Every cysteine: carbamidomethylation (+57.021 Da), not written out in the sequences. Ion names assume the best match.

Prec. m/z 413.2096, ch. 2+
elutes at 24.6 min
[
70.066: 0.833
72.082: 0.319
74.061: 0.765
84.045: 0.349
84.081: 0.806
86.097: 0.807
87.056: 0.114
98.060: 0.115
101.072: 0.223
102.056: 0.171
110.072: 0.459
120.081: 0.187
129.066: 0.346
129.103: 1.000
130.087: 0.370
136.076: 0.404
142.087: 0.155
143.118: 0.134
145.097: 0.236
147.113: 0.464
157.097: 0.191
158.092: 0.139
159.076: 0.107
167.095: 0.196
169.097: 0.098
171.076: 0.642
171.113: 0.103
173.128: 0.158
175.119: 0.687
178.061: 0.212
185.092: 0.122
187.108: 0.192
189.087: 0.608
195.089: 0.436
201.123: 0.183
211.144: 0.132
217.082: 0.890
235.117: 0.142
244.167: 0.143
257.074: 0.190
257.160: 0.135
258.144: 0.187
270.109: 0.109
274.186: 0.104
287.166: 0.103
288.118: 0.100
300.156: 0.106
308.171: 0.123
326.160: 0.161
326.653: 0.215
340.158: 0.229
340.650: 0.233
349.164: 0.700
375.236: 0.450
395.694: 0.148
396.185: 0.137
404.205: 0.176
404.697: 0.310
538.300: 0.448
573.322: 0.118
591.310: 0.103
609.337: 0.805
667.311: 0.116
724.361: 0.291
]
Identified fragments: 175.119: y1; 274.186: y2; 375.236: y3; 538.300: y4; 609.337: y5; 724.361: y6; 217.082: b2; 288.118: b3; 158.092: y1-NH3; 257.160: y2-NH3; 270.109: b3-H2O; 74.061: a1; 189.087: a2; 404.205: prec-H2O 2+; 404.697: prec-NH3 2+; 72.082: V immonium; 136.076: Y immonium
Assignment: TDAYTVR
Reliability: 99%
PTMs: none
Chemical formula: C35H56N10O13
Matched intensity: 35%
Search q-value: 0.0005
Protein match: Rootletin-like coiled-coil domain-containing protein (lfi-1, A0A5E4LWV7)
Taxon: Caenorhabditis elegans

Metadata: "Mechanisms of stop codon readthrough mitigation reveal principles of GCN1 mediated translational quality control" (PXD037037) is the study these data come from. Species in the dataset: Caenorhabditis elegans and Homo sapiens. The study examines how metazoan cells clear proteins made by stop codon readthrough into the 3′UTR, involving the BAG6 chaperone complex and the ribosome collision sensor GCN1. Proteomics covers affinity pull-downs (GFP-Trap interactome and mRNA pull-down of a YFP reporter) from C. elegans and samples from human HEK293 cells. Cleaved with trypsin. Acquired on Q Exactive HF with HCD.